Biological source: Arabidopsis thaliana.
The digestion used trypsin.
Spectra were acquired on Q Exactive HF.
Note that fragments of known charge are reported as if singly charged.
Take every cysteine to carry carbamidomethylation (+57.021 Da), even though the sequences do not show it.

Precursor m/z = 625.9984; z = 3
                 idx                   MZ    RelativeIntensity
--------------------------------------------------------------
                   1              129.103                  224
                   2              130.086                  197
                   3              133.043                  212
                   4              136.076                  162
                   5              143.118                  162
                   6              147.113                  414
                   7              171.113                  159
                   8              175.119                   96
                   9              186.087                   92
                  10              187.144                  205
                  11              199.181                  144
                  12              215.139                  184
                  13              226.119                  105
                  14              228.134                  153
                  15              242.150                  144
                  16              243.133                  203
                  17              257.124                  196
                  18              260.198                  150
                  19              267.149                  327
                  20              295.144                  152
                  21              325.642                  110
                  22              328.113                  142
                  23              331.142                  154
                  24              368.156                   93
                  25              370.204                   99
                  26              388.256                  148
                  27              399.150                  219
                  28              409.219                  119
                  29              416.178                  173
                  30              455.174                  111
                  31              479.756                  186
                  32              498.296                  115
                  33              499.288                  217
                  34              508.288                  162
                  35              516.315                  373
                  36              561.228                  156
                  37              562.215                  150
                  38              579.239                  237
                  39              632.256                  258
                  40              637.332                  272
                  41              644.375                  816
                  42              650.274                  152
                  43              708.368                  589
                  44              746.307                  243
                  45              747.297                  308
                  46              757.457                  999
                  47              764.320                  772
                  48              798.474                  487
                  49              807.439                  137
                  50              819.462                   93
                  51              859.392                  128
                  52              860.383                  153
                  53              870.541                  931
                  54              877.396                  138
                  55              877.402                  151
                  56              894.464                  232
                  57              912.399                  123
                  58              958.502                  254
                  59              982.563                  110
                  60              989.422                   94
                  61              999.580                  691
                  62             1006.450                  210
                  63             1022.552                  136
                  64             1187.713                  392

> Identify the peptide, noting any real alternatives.
1. QSEAYANIELLQQQIK [near certain]

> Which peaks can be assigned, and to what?
757.457 -> y6, 870.541 -> y7, 644.375 -> y5, 764.320 -> b7, 999.580 -> y8, 147.113 -> y1, 516.315 -> y4, 747.297 -> b7-NH3, 746.307 -> b7-H2O, 579.239 -> b5, 129.103 -> y1-H2O, 399.150 -> b4-NH3, 499.288 -> y4-NH3, 1006.450 -> b9, 243.133 -> IE internal, 130.086 -> y1-NH3, 257.124 -> QQ internal, 215.139 -> IE-CO internal, 416.178 -> b4, 136.076 -> immonium Y, 561.228 -> b5-H2O, 860.383 -> b8-NH3, 228.134 -> NI internal, 650.274 -> b6, 877.402 -> b8, 260.198 -> y2, 562.215 -> b5-NH3, 388.256 -> y3, 242.150 -> LQ internal, 328.113 -> b3-NH3, 859.392 -> b8-H2O, 982.563 -> y8-NH3, 989.422 -> b9-NH3, 186.087 -> AN internal

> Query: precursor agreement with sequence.
From the calculated m/z, 625.9985, an error of -0.2 ppm follows.

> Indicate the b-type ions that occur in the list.
b4, b5, b6, b7, b8 and b9.